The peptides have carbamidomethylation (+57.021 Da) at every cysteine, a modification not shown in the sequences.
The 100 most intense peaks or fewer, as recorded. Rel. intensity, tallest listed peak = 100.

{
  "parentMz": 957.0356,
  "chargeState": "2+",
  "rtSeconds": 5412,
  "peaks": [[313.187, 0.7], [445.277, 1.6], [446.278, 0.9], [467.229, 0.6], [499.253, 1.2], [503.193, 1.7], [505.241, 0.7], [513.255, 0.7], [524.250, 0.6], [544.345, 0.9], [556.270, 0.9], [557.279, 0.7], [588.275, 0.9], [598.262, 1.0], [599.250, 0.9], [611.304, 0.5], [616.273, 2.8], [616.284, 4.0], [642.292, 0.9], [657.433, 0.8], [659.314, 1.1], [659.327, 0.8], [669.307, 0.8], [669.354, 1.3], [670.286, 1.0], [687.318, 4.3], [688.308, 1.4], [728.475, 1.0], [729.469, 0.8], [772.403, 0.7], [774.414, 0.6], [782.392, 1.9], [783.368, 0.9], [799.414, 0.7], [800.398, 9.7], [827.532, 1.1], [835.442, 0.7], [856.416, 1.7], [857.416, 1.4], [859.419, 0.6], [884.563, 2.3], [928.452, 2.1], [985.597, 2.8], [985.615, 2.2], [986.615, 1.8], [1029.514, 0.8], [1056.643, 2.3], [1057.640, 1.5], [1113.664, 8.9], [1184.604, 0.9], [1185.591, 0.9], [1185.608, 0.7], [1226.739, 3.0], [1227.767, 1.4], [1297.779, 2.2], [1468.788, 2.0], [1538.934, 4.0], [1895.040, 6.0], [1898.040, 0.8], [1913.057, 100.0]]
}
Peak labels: 445.277 = y(4); 446.278 = y(4) 13C; 659.327 = a(7); 669.307 = b(7)-H2O; 687.318 = b(7); 782.392 = b(8)-H2O; 783.368 = b(8)-NH3; 800.398 = b(8); 928.452 = b(10); 985.597 = y(9); 1056.643 = y(10); 1057.640 = y(10) 13C; 1113.664 = y(11); 1226.739 = y(12); 1468.788 = b(15); 1913.057 = prec
Peptide: TIQADGTLGAKAVIELANK, probability 0.90
Mods: none; Formula: C83H145N23O28; Calculated monoisotopic mass: 1912.0629 Da; Share of listed intensity explained: 71%; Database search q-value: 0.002; Measured neutral mass: 1912.057 Da
Likely co-fragmented peptide: GMNAQLAIGATGVALVAAGVK (2+), giving 544.345 = y(6); 827.532 = y(9); 1184.604 = b(13); 1297.779 = y(15)

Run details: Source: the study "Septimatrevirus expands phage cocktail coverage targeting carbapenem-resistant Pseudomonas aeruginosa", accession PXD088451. The digest was prepared with trypsin. What were the spectra measured on? timsTOF HT.